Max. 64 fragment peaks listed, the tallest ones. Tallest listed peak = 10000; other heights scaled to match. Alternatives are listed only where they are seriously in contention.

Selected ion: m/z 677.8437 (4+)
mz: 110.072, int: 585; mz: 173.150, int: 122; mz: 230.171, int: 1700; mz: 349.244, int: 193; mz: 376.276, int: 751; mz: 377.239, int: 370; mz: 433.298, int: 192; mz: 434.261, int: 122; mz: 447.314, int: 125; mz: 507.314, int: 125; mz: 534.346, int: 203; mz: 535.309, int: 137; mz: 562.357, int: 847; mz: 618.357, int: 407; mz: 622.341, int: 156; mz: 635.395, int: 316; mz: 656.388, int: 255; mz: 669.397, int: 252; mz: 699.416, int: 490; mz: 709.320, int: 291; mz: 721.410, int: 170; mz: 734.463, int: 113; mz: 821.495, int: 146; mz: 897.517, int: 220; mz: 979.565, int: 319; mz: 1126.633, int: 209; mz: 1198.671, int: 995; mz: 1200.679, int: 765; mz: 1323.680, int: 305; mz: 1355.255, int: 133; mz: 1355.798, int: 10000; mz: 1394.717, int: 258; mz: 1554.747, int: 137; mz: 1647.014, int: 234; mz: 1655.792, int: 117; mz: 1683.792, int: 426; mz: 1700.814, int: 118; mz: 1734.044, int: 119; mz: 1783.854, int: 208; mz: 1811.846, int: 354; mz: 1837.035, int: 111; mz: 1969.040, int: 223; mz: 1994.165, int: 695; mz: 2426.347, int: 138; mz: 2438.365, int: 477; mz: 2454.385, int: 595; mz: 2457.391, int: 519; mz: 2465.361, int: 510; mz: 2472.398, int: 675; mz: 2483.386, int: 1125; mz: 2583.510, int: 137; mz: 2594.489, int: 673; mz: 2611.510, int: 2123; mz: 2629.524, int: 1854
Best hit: [TMT6plex]-FC[Carbamidomethyl]GDQEK[TMT6plex]AC[Carbamidomethyl]EQPTHWK[TMT6plex]
Est. probability: 98%
Modified residues: a TMT 6/10/11-plex tag on the N-terminus, carbamidomethylation on C2, a TMT 6/10/11-plex tag on K7, carbamidomethylation on C9 and a TMT 6/10/11-plex tag on K16; Formula: C110[13C]12H185N28[15N]3O34S2; Calculated mass: 2707.3455 Da; Matched intensity: 22%; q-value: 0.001; Species: Homo sapiens; Precursor neutral mass: 2707.346 Da; Residues whose order the peaks leave open: C2-D4, Q5-K7, P12-T13
Assignments:
376.28 → y1
562.36 → y2
699.42 → y3
897.52 → y5
377.24 → b1
709.32 → b4
1323.68 → b7
1394.72 → b8
1554.75 → b9
1683.79 → b10
1811.85 → b11
349.24 → a1
1655.79 → a10
1783.85 → a11
110.07 → H immonium
230.17 → cleaved tag

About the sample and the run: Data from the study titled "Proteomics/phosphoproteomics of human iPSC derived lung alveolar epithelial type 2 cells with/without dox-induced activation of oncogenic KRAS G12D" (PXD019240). This one is from Homo sapiens. Sample conditions: strain: iPSC line with NKX2-1 GFP and SFTPC tdTomato reporters; material: iPSC-derived alveolar epithelial type 2 cells; genotype: doxycycline-inducible KRAS G12D in AAVS1; extract: whole proteome; tmt mix: doxycycline vs vehicle. Proteins were digested with trypsin. Tandem mass spectra were obtained on Q Exactive HF-X. Multiply charged fragments may be listed at their singly charged m/z, since the data were charge-deconvoluted.